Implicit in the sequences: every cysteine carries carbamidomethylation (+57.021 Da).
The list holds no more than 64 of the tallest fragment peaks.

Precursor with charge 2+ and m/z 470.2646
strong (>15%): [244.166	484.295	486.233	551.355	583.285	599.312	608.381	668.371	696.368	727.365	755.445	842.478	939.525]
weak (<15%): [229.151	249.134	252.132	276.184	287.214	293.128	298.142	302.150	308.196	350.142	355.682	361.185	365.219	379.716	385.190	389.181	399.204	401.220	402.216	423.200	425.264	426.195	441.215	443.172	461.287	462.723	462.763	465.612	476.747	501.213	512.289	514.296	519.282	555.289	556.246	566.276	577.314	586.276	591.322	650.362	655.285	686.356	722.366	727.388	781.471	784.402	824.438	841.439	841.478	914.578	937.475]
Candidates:
* PSFGPPIPK	very strong, 99%
PTMs: none | Chemical formula: C46H70N10O11 | Bond coverage: 7 of 8 | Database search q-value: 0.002 | Species: Mus musculus | Precursor neutral mass: 938.515 Da | Specificity: one end was not made by the enzyme | Order not shown by the fragments: P8-K9
Labelled peaks:
| m/z | ion |
|---|---|
| 244.166 | y2 |
| 276.184 | y5²⁺ |
| 302.150 | internal-FGP |
| 308.196 | internal-PPI |
| 361.185 | a4 |
| 365.219 | internal-GPPI |
| 389.181 | b4 |
| 399.204 | internal-FGPP |
| 486.233 | b5 |
| 551.355 | y5 |
| 555.289 | a6 |
| 583.285 | b6 |
| 608.381 | y6 |
| 696.368 | b7 |
| 755.445 | y7 |
| 842.478 | y8 |
| 939.525 | precursor |

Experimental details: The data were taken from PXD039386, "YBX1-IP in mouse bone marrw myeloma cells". Species sampled: Mus musculus. Cell lysis, YBX1 immunoprecipitation, SDS-PAGE, in-gel reduction (DTT), alkylation (iodoacetamide) and trypsin digestion, peptide extraction with acetonitrile/formic acid; LC-MS/MS on Q Exactive HF. Experimental condition: material: bone marrow myeloma cells; treatment: immunoprecipitation with anti-YBX1 antibody; extract: YBX1 immunoprecipitate, in-gel trypsin digest. Cleaved with trypsin. Instrument = Q Exactive HF; fragmentation = CID.